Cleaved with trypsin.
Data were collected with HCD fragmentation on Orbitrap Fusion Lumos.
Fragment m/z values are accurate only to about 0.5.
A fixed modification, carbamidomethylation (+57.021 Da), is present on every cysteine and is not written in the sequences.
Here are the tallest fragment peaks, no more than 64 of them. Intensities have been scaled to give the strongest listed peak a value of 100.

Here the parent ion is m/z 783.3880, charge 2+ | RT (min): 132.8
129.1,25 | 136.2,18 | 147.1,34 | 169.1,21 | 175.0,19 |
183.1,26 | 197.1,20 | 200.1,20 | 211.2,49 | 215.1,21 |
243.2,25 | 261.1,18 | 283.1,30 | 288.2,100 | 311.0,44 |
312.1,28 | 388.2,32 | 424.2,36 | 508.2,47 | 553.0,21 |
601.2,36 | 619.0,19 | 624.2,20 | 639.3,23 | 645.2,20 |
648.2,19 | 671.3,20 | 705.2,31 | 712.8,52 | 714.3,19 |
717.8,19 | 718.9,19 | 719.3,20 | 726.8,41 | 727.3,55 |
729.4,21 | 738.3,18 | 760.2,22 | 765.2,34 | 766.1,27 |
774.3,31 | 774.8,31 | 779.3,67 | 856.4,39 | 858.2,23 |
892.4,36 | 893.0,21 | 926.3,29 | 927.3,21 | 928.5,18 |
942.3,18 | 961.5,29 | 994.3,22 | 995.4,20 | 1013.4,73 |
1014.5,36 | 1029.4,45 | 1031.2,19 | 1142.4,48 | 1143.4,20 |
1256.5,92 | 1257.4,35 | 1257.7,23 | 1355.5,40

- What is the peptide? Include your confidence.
  FYLLSM[+15.9949]FPYPSGK
P(correct): 0.99

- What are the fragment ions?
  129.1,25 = y1-H2O+ | 136.2,18 = immonium Y | 147.1,34 = y1+ | 169.1,21 = ? | 175.0,19 = ? |
183.1,26 = ? | 197.1,20 = ? | 200.1,20 = ? | 211.2,49 = ? | 215.1,21 = ? |
243.2,25 = ? | 261.1,18 = ? | 283.1,30 = a2+ | 288.2,100 = ? | 311.0,44 = b2+ |
312.1,28 = ? | 388.2,32 = y4+ | 424.2,36 = b3+ | 508.2,47 = ? | 553.0,21 = ? |
601.2,36 = ? | 619.0,19 = ? | 624.2,20 = b5+ | 639.3,23 = ? | 645.2,20 = ? |
648.2,19 = y6+ | 671.3,20 = ? | 705.2,31 = ? | 712.8,52 = ? | 714.3,19 = ? |
717.8,19 = ? | 718.9,19 = ? | 719.3,20 = ? | 726.8,41 = ? | 727.3,55 = ? |
729.4,21 = ? | 738.3,18 = ? | 760.2,22 = ? | 765.2,34 = ? | 766.1,27 = ? |
774.3,31 = precursor-H2O++ | 774.8,31 = ? | 779.3,67 = ? | 856.4,39 = ? | 858.2,23 = ? |
892.4,36 = ? | 893.0,21 = ? | 926.3,29 = ? | 927.3,21 = ? | 928.5,18 = ? |
942.3,18 = y8+ | 961.5,29 = ? | 994.3,22 = ? | 995.4,20 = ? | 1013.4,73 = ? |
1014.5,36 = ? | 1029.4,45 = y9+ | 1031.2,19 = ? | 1142.4,48 = y10+ | 1143.4,20 = y10+ iso1 |
1256.5,92 = ? | 1257.4,35 = ? | 1257.7,23 = ? | 1355.5,40 = ?